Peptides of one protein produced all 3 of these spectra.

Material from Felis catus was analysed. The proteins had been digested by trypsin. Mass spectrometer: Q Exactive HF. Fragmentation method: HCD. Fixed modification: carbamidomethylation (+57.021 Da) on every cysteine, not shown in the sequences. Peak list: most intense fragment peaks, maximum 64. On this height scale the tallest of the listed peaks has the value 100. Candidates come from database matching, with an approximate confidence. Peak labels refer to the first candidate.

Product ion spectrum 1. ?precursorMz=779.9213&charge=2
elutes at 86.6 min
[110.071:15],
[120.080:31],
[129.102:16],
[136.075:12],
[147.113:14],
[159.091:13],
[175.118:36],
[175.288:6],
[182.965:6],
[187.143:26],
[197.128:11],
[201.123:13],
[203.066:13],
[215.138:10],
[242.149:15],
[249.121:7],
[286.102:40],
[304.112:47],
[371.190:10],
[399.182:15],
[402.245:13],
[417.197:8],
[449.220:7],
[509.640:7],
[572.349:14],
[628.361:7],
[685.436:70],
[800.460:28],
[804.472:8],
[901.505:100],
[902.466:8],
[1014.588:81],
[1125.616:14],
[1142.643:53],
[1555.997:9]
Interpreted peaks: {"175.118": "y1+ +R", "402.245": "y4+ +AGV", "572.349": "y6+ +GI", "685.436": "y7+ +L", "800.460": "y8+ +D", "901.505": "y9+ +T", "1014.588": "y10+ +I", "1142.643": "y11+ +Q", "203.066": "b2+ +SD", "304.112": "b3+ +T", "417.197": "b4+ +L", "1125.616": "y11-NH3+", "286.102": "b3-H2O+", "399.182": "b4-H2O+", "187.143": "internal TL-CO", "197.128": "internal TL-H2O", "215.138": "internal TL", "242.149": "internal LQ"}
Assignment: SDTLQITDLGIAGVR
Posterior probability: 99%
Could also be: none found

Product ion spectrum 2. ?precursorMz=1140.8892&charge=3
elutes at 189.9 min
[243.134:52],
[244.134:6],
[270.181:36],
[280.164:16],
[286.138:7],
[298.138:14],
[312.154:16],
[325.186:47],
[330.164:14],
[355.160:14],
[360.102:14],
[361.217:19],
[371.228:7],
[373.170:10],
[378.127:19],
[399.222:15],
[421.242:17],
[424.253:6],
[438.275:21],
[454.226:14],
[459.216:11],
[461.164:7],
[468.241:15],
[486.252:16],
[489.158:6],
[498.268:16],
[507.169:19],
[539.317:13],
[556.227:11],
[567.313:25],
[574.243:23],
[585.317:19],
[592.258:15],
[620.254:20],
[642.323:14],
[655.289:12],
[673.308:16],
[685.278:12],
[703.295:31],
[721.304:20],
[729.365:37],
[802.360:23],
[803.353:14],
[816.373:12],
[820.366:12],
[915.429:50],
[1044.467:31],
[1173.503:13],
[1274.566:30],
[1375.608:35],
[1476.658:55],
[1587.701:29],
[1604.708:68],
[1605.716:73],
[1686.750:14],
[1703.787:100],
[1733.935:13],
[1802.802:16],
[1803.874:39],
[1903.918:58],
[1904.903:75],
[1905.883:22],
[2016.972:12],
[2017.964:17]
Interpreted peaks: {"361.217": "y3+ +SVR", "498.268": "y4+ +H", "642.323": "y6+ +GS", "729.365": "y7+ +S", "915.429": "y9+ +GE", "1044.467": "y10+ +E", "1173.503": "y11+ +E", "1274.566": "y12+ +T", "1375.608": "y13+ +T", "1476.658": "y14+ +T", "1604.708": "y15+ +Q", "1703.787": "y16+ +V", "1903.918": "y18+ +TV", "2016.972": "y19+ +I", "270.181": "b3+ +GVI", "399.222": "b4+ +E", "486.252": "b5+ +S", "585.317": "b6+ +V", "1587.701": "y15-NH3+", "1686.750": "y16-NH3+", "468.241": "b5-H2O+", "567.313": "b6-H2O+", "371.228": "a4+", "243.134": "internal IE", "312.154": "internal IES-H2O", "330.164": "internal IES", "360.102": "internal EDD", "378.127": "internal DDF", "507.169": "internal EDDF", "1605.716": "y15+ M+1", "2017.964": "y19+ M+1"}
Assignment: GVIESVVTIEDDFITVVQTTTEEGESGSHSVR
Posterior probability: 99%
Could also be: none found

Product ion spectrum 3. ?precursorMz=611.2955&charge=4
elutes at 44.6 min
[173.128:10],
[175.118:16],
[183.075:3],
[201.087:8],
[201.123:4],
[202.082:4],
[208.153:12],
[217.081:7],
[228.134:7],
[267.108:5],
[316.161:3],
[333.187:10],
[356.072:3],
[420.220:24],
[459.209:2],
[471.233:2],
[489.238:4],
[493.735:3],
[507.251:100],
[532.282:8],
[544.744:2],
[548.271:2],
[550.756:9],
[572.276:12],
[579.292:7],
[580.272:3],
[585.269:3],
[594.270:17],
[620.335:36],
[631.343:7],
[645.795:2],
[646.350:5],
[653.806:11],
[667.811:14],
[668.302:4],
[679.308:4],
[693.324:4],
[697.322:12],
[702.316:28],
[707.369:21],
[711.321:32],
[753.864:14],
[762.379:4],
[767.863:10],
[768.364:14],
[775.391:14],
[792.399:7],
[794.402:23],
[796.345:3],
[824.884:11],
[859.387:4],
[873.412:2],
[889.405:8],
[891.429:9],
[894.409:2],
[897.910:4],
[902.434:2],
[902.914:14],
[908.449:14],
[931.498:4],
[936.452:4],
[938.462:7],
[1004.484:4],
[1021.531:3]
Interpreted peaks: {"175.118": "y1+ +R", "333.187": "y3+ +SA", "420.220": "y4+ +S", "507.251": "y5+ +S", "620.335": "y6+ +I", "707.369": "y7+ +S", "794.402": "y8+ +S", "908.449": "y9+ +N", "1021.531": "y10+ +L", "572.276": "b6+", "493.735": "b9++ +REE", "550.756": "b10++ +N", "594.270": "b11++ +S", "667.811": "b12++ +F", "711.321": "b13++ +S", "767.863": "b14++ +L", "824.884": "b15++ +N", "316.161": "y3-NH3+", "489.238": "y5-H2O+", "891.429": "y9-NH3+", "1004.484": "y10-NH3+", "585.269": "b11-H2O++", "702.316": "b13-H2O++", "859.387": "b16-H2O++", "902.914": "b17-H2O++", "173.128": "internal SL-CO", "201.123": "internal SL", "202.082": "internal NS", "228.134": "internal LN", "768.364": "b14++ M+1"}
Assignment: RGVSGDREENSFSLNSSISSSAR
Posterior probability: 99%
Could also be: none found

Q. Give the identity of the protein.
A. Microtubule-associated protein (MAP2, A0ABI7YUH5).